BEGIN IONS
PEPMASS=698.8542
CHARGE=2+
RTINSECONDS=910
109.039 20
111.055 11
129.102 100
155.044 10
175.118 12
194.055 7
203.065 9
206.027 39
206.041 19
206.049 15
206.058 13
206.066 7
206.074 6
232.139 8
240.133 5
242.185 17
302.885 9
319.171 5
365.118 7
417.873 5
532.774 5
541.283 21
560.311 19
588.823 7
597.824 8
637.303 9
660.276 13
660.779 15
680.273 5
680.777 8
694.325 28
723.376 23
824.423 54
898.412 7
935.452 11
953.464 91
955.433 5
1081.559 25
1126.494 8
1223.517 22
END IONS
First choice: SDLKETYSQLGR, probability 99%
Mods: none
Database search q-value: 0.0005
Source protein: Myosin regulatory light chain 2, atrial isoform (Myl7, Q9QVP4)
Organism: Mus musculus
Residues the ladder does not order: S1-D2, S8-L10
Annotated peaks: y1 at 175.118 | y2 at 232.139 | y5 at 560.311 | y6 at 723.376 | y7 at 824.423 | y8 at 953.464 | y9 at 1081.559 | y9 2+ at 541.283 | y10 2+ at 597.824 | b2 at 203.065 | y8-H2O at 935.452 | y9-NH3 2+ at 532.774 | y10-H2O 2+ at 588.823 | int(LK) at 242.185

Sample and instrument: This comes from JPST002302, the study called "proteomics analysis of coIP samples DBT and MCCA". Organism: Mus musculus. Sample conditions: genotype: wild type; treatment: anti-DBT antibody pull-down. Protein cleavage by trypsin. Instrument = Q Exactive; fragmentation = HCD.